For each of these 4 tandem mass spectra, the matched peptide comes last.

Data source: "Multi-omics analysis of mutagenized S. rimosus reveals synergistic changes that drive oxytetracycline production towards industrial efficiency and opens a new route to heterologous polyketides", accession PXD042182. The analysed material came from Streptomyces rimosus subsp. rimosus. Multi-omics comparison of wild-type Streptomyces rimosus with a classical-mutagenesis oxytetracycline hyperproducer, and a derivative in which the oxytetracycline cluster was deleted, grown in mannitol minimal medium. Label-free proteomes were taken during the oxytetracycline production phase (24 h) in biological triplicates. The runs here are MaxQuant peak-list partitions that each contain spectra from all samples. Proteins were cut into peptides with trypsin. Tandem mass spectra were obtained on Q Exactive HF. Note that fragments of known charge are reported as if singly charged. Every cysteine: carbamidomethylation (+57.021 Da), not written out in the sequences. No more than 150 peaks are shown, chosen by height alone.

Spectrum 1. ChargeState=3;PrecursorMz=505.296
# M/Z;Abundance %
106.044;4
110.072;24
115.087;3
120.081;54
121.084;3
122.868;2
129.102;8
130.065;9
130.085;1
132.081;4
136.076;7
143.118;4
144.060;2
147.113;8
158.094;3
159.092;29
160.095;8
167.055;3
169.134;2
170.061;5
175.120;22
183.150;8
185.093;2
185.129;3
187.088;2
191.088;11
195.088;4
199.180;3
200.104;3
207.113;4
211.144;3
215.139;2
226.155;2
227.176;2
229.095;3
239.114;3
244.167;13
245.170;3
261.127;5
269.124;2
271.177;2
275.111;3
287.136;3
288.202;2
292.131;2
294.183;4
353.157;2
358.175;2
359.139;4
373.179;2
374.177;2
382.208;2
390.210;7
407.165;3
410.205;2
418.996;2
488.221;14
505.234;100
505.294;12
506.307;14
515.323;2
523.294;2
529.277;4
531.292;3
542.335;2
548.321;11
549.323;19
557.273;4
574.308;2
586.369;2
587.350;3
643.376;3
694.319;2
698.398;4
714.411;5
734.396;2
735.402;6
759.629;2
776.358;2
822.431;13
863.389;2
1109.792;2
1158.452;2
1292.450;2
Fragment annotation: immonium F 120.08 | y2 244.17 | precursor³⁺ 505.29 | y1-H2O 129.10 | y1 147.11 | y7 714.41 | b6-NH3 557.27 | int AQS 287.14 | immonium F 13C 121.08 | y2 13C 245.17 | y6 643.38 | b6 574.31 | int AQSA 358.18 | y2-H2O 226.16 | int AQS-H2O 269.12 | y5 515.32 | y1-NH3 130.09
Assignment: FANAGLLIAQSALPK
Match confidence: high
Modifications: none
Matched intensity: 23%
Species: Streptomyces rimosus
Order not fixed by the main ion series: F1-L6, S11-L13

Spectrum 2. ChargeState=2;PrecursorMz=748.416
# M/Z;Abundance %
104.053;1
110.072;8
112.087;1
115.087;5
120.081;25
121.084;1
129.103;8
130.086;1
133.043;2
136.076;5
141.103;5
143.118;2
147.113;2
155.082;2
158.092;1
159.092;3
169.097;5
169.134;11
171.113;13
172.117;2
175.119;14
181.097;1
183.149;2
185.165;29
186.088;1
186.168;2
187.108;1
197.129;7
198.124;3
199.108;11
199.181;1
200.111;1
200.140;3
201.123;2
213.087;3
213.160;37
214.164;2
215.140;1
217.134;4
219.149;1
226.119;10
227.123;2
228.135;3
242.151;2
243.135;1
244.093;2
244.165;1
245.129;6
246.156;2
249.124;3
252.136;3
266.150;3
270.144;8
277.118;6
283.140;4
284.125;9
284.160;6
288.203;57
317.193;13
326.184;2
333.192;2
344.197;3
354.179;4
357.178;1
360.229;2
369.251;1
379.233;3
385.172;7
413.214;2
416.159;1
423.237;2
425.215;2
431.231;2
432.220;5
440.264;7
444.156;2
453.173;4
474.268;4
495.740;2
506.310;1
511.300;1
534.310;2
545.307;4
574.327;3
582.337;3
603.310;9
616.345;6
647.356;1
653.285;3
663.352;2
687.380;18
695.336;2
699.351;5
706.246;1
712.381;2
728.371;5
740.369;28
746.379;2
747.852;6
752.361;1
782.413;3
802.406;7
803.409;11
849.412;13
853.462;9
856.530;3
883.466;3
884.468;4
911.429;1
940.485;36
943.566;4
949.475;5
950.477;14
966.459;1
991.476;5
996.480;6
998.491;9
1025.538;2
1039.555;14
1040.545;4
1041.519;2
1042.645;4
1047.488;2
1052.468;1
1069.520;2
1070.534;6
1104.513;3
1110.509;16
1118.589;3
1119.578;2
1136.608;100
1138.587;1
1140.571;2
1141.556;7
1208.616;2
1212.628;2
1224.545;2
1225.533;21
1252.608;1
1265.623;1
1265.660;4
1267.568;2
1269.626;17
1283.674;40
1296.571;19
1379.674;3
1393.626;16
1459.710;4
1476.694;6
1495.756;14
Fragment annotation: y10 1136.61 | y2 288.20 | y11 1283.67 | b2 213.16 | y8 940.49 | a2 185.17 | y6 740.37 | immonium F 120.08 | y9 1039.56 | y1 175.12 | int PV-CO 169.13 | y5 603.31 | y7 853.46 | immonium H 110.07 | int PV 197.13 | int FP 245.13 | int PVS 284.16 | int VS-H2O 169.10 | y4 474.27 | int FP-CO 217.13 | int HEAD 453.17 | y11-H2O 1265.66 | int VFP 344.20 | y10-H2O 1118.59 | int PVS-H2O 266.15 | b2 13C 214.16 | b3 360.23 | int FPVS 431.23 | int SI 201.12 | y10-NH3 1119.58 | a2 13C 186.17 | y1-NH3 158.09 | immonium R-NH3 112.09 | immonium F 13C 121.08 | int VS 187.11
Assignment: IVFPVSIHEADLR
Match confidence: very high
Modifications: none
Matched intensity: 49%
Species: Streptomyces rimosus
Order not fixed by the main ion series: I1-V2, A10-D11

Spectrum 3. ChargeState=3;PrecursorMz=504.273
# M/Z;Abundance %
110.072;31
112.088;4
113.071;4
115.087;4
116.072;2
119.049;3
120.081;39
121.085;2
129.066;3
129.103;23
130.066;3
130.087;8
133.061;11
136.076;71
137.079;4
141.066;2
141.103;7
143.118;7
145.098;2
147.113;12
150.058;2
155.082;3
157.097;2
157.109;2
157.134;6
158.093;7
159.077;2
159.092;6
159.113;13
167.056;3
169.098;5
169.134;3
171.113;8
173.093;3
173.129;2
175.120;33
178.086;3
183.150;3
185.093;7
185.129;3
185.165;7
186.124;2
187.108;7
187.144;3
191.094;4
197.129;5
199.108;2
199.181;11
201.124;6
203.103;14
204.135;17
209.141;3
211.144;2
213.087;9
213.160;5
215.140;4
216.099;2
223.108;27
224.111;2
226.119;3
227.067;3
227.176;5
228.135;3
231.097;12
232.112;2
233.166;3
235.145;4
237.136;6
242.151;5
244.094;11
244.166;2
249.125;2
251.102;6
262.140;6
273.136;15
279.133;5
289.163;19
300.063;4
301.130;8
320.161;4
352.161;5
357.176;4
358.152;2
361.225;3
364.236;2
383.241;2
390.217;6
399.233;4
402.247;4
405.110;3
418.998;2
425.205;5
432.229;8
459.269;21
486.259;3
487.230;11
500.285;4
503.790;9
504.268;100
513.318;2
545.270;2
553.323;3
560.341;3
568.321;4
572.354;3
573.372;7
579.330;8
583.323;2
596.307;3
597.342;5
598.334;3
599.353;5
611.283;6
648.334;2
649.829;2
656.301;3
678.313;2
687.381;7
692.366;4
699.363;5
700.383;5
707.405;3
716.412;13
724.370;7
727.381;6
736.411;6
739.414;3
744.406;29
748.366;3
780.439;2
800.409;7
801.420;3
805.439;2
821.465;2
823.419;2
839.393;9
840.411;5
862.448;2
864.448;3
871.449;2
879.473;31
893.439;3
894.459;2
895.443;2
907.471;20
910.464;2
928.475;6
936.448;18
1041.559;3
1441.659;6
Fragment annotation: immonium H 110.07 | y1-H2O 129.10 | y1 147.11 | b2 244.09 | y1-NH3 130.09 | y7 800.41 | y9 928.48 | y6 699.36 | y5 568.32 | b3 357.18 | b2-NH3 227.07 | y10 1041.56 | y9-H2O 910.46 | y3 383.24 | a2 216.10 | y8 871.45
Assignment: DQLILGATMGQHVK
Match confidence: high
Modifications: none
Matched intensity: 11%
Species: Streptomyces rimosus
Order not fixed by the main ion series: D1-Q2, G10-Q11, H12-V13

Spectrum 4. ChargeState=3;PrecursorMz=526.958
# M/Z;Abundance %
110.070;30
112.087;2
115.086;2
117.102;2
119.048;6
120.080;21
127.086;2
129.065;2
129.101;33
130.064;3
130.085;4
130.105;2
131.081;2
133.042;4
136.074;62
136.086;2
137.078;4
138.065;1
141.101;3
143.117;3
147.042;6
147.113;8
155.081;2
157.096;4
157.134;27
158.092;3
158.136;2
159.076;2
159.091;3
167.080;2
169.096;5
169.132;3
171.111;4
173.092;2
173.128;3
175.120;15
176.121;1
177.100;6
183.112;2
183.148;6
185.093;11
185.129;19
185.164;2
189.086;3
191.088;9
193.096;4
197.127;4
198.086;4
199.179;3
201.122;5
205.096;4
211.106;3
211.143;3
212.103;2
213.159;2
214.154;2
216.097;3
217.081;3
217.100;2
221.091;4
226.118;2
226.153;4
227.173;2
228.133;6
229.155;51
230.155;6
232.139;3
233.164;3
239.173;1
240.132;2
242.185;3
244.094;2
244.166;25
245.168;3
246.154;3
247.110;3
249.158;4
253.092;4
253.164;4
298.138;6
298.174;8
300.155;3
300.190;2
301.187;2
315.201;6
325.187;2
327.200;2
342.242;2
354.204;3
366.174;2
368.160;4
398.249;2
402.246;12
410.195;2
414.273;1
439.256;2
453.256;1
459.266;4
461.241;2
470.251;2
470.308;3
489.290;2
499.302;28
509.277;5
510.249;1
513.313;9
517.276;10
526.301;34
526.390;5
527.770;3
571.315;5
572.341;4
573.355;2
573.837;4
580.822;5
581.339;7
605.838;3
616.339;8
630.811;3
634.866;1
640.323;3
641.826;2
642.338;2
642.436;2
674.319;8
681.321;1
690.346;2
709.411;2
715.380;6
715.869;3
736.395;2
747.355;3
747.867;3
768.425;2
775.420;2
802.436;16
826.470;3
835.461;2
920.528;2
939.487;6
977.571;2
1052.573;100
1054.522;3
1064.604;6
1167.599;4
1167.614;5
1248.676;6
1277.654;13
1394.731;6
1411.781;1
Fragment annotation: immonium H 110.07 | a2 157.13 | b2 185.13 | y8 802.44 | y1 175.12 | y12-H2O 1277.65 | y4 402.25 | y5 517.28 | y6 616.34 | y13 1394.73 | int GAV 228.13 | y9 939.49 | y11 1167.61 | y10 1054.52 | y1-NH3 158.09 | y6-NH3²⁺ 300.16 | y9²⁺ 470.25 | y9-H2O²⁺ 461.24 | immonium R-NH3 112.09 | a2 13C 158.14 | int DGA 244.09 | int LDH 366.17 | y1 13C 176.12
Assignment: ALVQLDHSVVDGAVR
Match confidence: very high
Modifications: none
Matched intensity: 21%
Species: Streptomyces rimosus
Order not fixed by the main ion series: A1-L2, V3-Q4, S8-V9, G12-V14